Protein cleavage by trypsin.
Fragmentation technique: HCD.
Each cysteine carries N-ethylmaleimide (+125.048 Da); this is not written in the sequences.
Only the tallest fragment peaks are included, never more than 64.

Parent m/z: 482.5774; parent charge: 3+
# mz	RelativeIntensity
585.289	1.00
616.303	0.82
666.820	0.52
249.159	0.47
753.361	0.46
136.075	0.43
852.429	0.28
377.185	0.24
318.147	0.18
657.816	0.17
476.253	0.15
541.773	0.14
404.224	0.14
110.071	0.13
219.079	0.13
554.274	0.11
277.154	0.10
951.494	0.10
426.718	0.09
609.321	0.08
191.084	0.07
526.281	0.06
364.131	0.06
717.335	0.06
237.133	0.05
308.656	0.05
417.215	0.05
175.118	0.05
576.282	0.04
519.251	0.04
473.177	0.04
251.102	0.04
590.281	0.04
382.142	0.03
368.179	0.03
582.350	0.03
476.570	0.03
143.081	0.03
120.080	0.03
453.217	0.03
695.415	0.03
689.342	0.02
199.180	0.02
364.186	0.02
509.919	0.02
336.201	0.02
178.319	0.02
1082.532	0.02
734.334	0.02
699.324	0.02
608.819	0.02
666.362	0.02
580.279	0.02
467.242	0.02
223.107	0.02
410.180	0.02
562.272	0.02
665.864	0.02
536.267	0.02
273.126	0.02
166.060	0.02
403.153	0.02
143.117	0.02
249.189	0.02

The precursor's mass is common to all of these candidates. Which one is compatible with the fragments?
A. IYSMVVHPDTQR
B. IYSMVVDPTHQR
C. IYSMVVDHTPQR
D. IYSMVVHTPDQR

IYSMVVHPDTQR, option A.

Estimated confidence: firm
Identified fragments: H immonium at 110.071, Y immonium at 136.075, y1+ at 175.118, SM-CO internal at 191.084, SM internal at 219.079, YS-CO internal at 223.107, VH internal at 237.133, a2+ at 249.159, YS internal at 251.102, b2+ at 277.154, y5++ at 308.656, SMV internal at 318.147, VVH internal at 336.201, YSM-H2O internal at 364.131, b3+ at 364.186, y6-H2O++ at 368.179, y6++ at 377.185, YSM internal at 382.142, y3+ at 404.224, SMVV internal at 417.215, y7++ at 426.718, MVVH internal at 467.242, y8++ at 476.253, precursor-H2O+++ at 476.570, y4+ at 519.251, y9++ at 541.773, b5-H2O+ at 576.282, y10++ at 585.289, y5+ at 616.303, y11-H2O++ at 657.816, y11++ at 666.820, y6+ at 753.361, y7+ at 852.429, y8+ at 951.494, y9+ at 1082.532